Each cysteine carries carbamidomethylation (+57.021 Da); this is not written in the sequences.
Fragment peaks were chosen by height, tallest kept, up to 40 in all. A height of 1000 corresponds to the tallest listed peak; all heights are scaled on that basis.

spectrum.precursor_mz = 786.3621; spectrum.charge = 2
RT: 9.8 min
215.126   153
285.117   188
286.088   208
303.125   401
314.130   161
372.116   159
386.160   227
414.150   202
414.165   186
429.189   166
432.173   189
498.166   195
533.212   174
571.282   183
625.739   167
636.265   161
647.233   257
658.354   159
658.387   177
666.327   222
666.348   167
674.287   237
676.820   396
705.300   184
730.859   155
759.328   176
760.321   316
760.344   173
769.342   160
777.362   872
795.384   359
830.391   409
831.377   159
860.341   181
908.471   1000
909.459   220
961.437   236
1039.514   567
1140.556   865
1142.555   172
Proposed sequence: SNTETMLEEQVYK (high)
Modifications: none
Elemental formula: C66H106N16O26S
Intensity explained: 56%
Bonds covered: 6 of 12
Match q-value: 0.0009
Specificity: one end was not made by the enzyme
Matched peaks: y5 (666.35); y6 (795.38); y7 (908.47); y8 (1039.51); y9 (1140.56); b3 (303.13); b4 (432.17); b5 (533.21); y11-H2O^2+ (676.82); b3-H2O (285.12); b4-H2O (414.17); b6-NH3 (647.23); b7-H2O (759.33); b7-NH3 (760.32); prec-H2O^2+ (777.36)

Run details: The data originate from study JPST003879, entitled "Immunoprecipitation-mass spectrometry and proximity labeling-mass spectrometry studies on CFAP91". The sample under study is from Mus musculus. Sample details: method: nanoLC-MS/MS, timsTOF Pro. Enzyme: trypsin.